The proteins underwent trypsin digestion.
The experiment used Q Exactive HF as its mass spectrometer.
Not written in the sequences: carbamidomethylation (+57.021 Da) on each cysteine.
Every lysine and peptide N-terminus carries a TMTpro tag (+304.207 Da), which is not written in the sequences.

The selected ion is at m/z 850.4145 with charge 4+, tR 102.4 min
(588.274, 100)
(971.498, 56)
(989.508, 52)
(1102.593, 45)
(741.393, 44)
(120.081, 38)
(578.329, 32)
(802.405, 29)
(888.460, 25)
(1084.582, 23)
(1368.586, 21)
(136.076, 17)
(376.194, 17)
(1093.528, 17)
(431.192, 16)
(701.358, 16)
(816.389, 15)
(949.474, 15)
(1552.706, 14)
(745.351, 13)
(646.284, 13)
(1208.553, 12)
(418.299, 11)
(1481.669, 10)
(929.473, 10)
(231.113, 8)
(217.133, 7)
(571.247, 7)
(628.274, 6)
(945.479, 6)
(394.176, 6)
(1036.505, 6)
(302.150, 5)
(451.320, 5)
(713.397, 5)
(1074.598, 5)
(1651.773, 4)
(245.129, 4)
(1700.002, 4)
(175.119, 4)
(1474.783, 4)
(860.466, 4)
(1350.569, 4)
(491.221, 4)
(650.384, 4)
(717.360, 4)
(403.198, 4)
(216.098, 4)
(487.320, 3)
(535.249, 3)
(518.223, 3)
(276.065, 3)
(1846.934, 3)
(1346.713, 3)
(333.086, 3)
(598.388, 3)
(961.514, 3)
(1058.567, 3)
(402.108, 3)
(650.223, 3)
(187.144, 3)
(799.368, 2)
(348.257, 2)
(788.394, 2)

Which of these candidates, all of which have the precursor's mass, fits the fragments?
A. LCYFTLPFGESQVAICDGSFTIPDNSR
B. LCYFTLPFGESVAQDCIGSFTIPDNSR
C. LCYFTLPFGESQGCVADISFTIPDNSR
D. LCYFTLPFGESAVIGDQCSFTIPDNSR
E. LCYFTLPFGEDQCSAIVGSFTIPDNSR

It is A, LCYFTLPFGESQVAICDGSFTIPDNSR. The b and y ions that match come to 22 for A, 17 for B, 16 for C, 15 for D and 16 for E.

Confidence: high, 99%
What each peak is: 120.081 is imm F | 136.076 is imm Y | 175.119 is y1 | 216.098 is SQ internal | 217.133 is PF-CO internal | 245.129 is PF internal | 276.065 is CD internal | 302.150 is PFG internal | 333.086 is CDG internal | 376.194 is y3 | 418.299 is b1 | 431.192 is PFGE internal | 491.221 is y4 | 518.223 is PFGES internal | 571.247 is y5-NH3 | 578.329 is b2 | 588.274 is y5 | 646.284 is PFGESQ internal | 701.358 is y6 | 713.397 is a3 | 741.393 is b3 | 802.405 is y7 | 860.466 is a4 | 888.460 is b4 | 949.474 is y8 | 961.514 is a5 | 971.498 is b5-H2O | 989.508 is b5 | 1036.505 is y9 | 1074.598 is a6 | 1084.582 is b6-H2O | 1093.528 is y10 | 1102.593 is b6 | 1208.553 is y11 | 1346.713 is b8 | 1350.569 is y12-H2O | 1368.586 is y12 | 1481.669 is y13 | 1552.706 is y14 | 1651.773 is y15 | 1846.934 is b13